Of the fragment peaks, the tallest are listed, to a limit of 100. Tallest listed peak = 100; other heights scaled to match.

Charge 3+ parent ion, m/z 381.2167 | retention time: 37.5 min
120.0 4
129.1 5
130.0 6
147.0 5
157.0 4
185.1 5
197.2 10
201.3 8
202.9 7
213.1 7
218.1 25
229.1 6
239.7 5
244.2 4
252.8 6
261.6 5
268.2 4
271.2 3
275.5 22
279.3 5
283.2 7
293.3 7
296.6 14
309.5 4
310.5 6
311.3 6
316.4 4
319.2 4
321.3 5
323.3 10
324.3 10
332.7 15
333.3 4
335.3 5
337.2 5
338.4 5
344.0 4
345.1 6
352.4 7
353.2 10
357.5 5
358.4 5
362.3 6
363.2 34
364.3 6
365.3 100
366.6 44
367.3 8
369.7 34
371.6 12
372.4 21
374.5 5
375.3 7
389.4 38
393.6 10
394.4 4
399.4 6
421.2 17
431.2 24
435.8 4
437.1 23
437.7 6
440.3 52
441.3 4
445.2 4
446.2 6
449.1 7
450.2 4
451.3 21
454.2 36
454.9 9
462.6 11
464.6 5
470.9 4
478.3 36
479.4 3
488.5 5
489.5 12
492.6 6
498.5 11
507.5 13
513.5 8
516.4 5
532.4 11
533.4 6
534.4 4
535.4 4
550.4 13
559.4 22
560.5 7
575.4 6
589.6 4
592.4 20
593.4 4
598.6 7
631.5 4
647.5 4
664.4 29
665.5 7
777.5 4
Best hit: AHIVENLFAK [99%]
Mods: none
Formula: C53H84N14O14
Monoisotopic mass: 1140.6291 Da
Precursor mass error: -0.8 ppm
Intensity explained: 35%
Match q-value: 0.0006
Measured neutral mass: 1140.628 Da
Assigned peaks:
m/z 120.0: immonium F
m/z 218.1: y(2)
m/z 275.5: b(5)(2+)
m/z 296.6: y(5)(2+)
m/z 332.7: b(6)(2+)
m/z 365.3: y(3)
m/z 389.4: b(7)(2+)
m/z 421.2: b(4)
m/z 462.6: b(8)(2+)
m/z 478.3: y(4)
m/z 479.4: y(4) iso1
m/z 489.5: b(9)-18(2+)
m/z 498.5: b(9)(2+)
m/z 532.4: b(5)-18
m/z 550.4: b(5)
m/z 592.4: y(5)
m/z 593.4: y(5) iso1
m/z 664.4: b(6)
m/z 665.5: b(6) iso1
m/z 777.5: b(7)

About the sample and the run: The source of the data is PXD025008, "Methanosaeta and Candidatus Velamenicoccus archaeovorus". The sample: run type: fraction series; organism: Methanosaeta and Candidatus Velamenicoccus archaeovorus (enrichment culture); material: cells; medium: methanogenic medium with limonene as carbon source; fraction: gel slice 10. The protease here was trypsin. Precursors were fragmented using CID; instrument: LTQ Orbitrap Velos. Expect fragment mass errors of up to 0.5 m/z.